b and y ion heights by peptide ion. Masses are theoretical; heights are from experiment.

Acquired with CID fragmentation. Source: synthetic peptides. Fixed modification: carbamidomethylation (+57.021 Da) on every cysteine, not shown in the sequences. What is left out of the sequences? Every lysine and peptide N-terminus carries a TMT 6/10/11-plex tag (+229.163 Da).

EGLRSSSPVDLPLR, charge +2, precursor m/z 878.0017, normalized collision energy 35
-----
(385.256 m/z, 30) [y3]
(498.340 m/z, 820) [y4]
(629.335 m/z, 80) [b10++]
(685.419 m/z, 30) [b4]
(698.899 m/z, 170) [y13++]
(734.404 m/z, 20) [b12++]
(790.946 m/z, 30) [b13++]
(809.488 m/z, 20) [y7]
(859.484 m/z, 30) [b6]
(983.552 m/z, 10) [y9]
(1070.584 m/z, 30) [y10]
(1142.637 m/z, 10) [b9]
(1257.664 m/z, 1000) [b10]
(1370.748 m/z, 40) [b11]
(1580.885 m/z, 40) [b13]
-----

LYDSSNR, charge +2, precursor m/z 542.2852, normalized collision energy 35
-----
(175.119 m/z, 30) [y1]
(343.254 m/z, 80) [b1]
(376.194 m/z, 30) [y3]
(463.226 m/z, 890) [y4]
(506.318 m/z, 60) [b2]
(578.253 m/z, 30) [y5]
(621.345 m/z, 1000) [b3]
(708.377 m/z, 50) [b4]
(741.316 m/z, 110) [y6]
(795.409 m/z, 60) [b5]
(909.452 m/z, 100) [b6]
-----

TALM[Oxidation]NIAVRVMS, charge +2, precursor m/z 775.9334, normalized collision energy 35
-----
(492.260 m/z, 125) [y4]
(608.358 m/z, 125) [b9++]
(657.892 m/z, 125) [b10++]
(662.365 m/z, 125) [y6]
(723.412 m/z, 1000) [b11++]
(1149.612 m/z, 250) [y10]
-----

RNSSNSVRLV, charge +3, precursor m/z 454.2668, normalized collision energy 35
-----
(250.661 m/z, 143) [b2++]
(386.271 m/z, 286) [b1]
(387.271 m/z, 429) [y3]
(387.727 m/z, 286) [y7++]
(394.714 m/z, 286) [b5++]
(431.243 m/z, 143) [y8++]
(438.230 m/z, 1000) [b6++]
(486.340 m/z, 429) [y4]
(487.764 m/z, 429) [b7++]
(488.265 m/z, 286) [y9++]
(565.815 m/z, 143) [b8++]
(573.372 m/z, 715) [y5]
(622.357 m/z, 286) [b9++]
(687.415 m/z, 429) [y6]
-----

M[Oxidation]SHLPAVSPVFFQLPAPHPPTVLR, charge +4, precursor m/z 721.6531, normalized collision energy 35
-----
(288.203 m/z, 20) [y2]
(301.152 m/z, 70) [b3++]
(341.716 m/z, 20) [y6++]
(357.694 m/z, 110) [b4++]
(377.206 m/z, 40) [b1]
(406.220 m/z, 20) [b5++]
(410.245 m/z, 20) [y7++]
(441.739 m/z, 100) [b6++]
(442.594 m/z, 60) [y12+++]
(458.772 m/z, 30) [y8++]
(464.238 m/z, 10) [b2]
(488.319 m/z, 10) [y4]
(491.273 m/z, 150) [b7++]
(494.290 m/z, 50) [y9++]
(534.789 m/z, 80) [b8++]
(542.817 m/z, 150) [y10++]
(573.663 m/z, 20) [y15+++]
(583.315 m/z, 20) [b9++]
(585.372 m/z, 30) [y5]
(599.359 m/z, 60) [y11++]
(601.297 m/z, 190) [b3]
(606.014 m/z, 180) [y16+++]
(632.850 m/z, 130) [b10++]
(635.024 m/z, 80) [y17+++]
(663.388 m/z, 60) [y12++]
(668.047 m/z, 30) [y18+++]
(682.425 m/z, 150) [y6]
(691.726 m/z, 40) [y19+++]
(706.384 m/z, 230) [b11++]
(714.381 m/z, 240) [b4]
(734.729 m/z, 20) [b18+++]
(736.922 m/z, 100) [y13++]
(761.772 m/z, 80) [y21+++]
(767.080 m/z, 20) [b19+++]
(779.918 m/z, 40) [b12++]
(799.431 m/z, 30) [b20+++]
(810.456 m/z, 240) [y14++]
(811.433 m/z, 90) [b5]
(819.484 m/z, 40) [y7]
(833.114 m/z, 10) [b21+++]
(836.469 m/z, 10) [y23+++]
(843.947 m/z, 110) [b13++]
(859.991 m/z, 60) [y15++]
(866.136 m/z, 20) [b22+++]
(882.471 m/z, 30) [b6]
(900.489 m/z, 90) [b14++]
(903.831 m/z, 20) [b23+++]
(908.517 m/z, 1000) [y16++]
(916.536 m/z, 80) [y8]
(952.033 m/z, 610) [y17++]
(981.539 m/z, 50) [b7]
(984.534 m/z, 40) [b16++]
(987.573 m/z, 20) [y9]
(1001.567 m/z, 240) [y18++]
(1037.086 m/z, 70) [y19++]
(1068.571 m/z, 40) [b8]
(1084.626 m/z, 150) [y10]
(1085.612 m/z, 570) [y20++]
(1197.710 m/z, 10) [y11]
(1198.643 m/z, 10) [b20++]
-----

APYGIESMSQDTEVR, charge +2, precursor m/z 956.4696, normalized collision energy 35
-----
(274.187 m/z, 80) [y2]
(301.207 m/z, 210) [b1]
(398.260 m/z, 20) [b2]
(403.230 m/z, 50) [y3]
(504.278 m/z, 440) [y4]
(561.323 m/z, 90) [b3]
(618.345 m/z, 160) [b4]
(619.305 m/z, 90) [y5]
(731.429 m/z, 180) [b5]
(747.363 m/z, 50) [y6]
(806.370 m/z, 150) [y14++]
(834.395 m/z, 160) [y7]
(860.472 m/z, 310) [b6]
(965.436 m/z, 80) [y8]
(1052.468 m/z, 440) [y9]
(1078.544 m/z, 130) [b8]
(1165.576 m/z, 70) [b9]
(1181.510 m/z, 350) [y10]
(1293.635 m/z, 60) [b10]
(1294.594 m/z, 110) [y11]
(1351.616 m/z, 240) [y12]
(1408.662 m/z, 520) [b11]
(1509.709 m/z, 30) [b12]
(1514.679 m/z, 60) [y13]
(1611.732 m/z, 1000) [y14]
(1638.752 m/z, 170) [b13]
(1737.820 m/z, 80) [b14]
-----

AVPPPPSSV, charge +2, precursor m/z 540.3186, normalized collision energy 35
-----
(205.118 m/z, 54) [y2]
(301.207 m/z, 14) [b1]
(389.203 m/z, 54) [y4]
(400.276 m/z, 1000) [b2]
(486.256 m/z, 81) [y5]
(497.328 m/z, 108) [b3]
(583.309 m/z, 41) [y6]
(594.381 m/z, 68) [b4]
(680.361 m/z, 811) [y7]
(691.434 m/z, 41) [b5]
(875.519 m/z, 149) [b7]
-----

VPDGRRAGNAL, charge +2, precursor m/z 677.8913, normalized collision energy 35
-----
(301.174 m/z, 156) [y6++]
(329.239 m/z, 375) [b1]
(407.736 m/z, 188) [y8++]
(426.291 m/z, 62) [b2]
(445.241 m/z, 31) [y5]
(455.775 m/z, 62) [b6++]
(465.249 m/z, 62) [y9++]
(491.293 m/z, 31) [b7++]
(513.776 m/z, 531) [y10++]
(519.804 m/z, 94) [b8++]
(541.318 m/z, 906) [b3]
(576.825 m/z, 219) [b9++]
(598.340 m/z, 281) [b4]
(601.342 m/z, 94) [y6]
(612.344 m/z, 1000) [b10++]
(754.441 m/z, 31) [b5]
(814.464 m/z, 812) [y8]
(929.491 m/z, 31) [y9]
(1026.544 m/z, 312) [y10]
-----

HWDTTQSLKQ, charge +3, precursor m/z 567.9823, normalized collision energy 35
-----
(334.671 m/z, 100) [b3++]
(352.729 m/z, 67) [y4++]
(367.229 m/z, 33) [b1]
(385.195 m/z, 100) [b4++]
(416.758 m/z, 100) [y5++]
(435.719 m/z, 167) [b5++]
(467.282 m/z, 33) [y6++]
(499.748 m/z, 700) [b6++]
(504.334 m/z, 967) [y2]
(517.806 m/z, 33) [y7++]
(543.264 m/z, 600) [b7++]
(553.308 m/z, 67) [b2]
(599.806 m/z, 200) [b8++]
(617.418 m/z, 267) [y3]
(668.335 m/z, 100) [b3]
(704.450 m/z, 500) [y4]
(769.383 m/z, 167) [b4]
(778.435 m/z, 1000) [b9++]
(832.509 m/z, 100) [y5]
(870.431 m/z, 167) [b5]
(998.489 m/z, 67) [b6]
-----

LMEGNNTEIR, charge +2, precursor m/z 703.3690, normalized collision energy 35
-----
(288.203 m/z, 590) [y2]
(316.672 m/z, 10) [y5++]
(343.254 m/z, 310) [b1]
(417.246 m/z, 20) [y3]
(474.295 m/z, 240) [b2]
(518.293 m/z, 40) [y4]
(603.337 m/z, 500) [b3]
(632.336 m/z, 40) [y5]
(660.359 m/z, 70) [b4]
(746.379 m/z, 60) [y6]
(774.402 m/z, 140) [b5]
(803.401 m/z, 540) [y7]
(888.445 m/z, 160) [b6]
(932.443 m/z, 260) [y8]
(989.492 m/z, 110) [b7]
(1063.484 m/z, 570) [y9]
(1118.535 m/z, 1000) [b8]
(1231.619 m/z, 230) [b9]
-----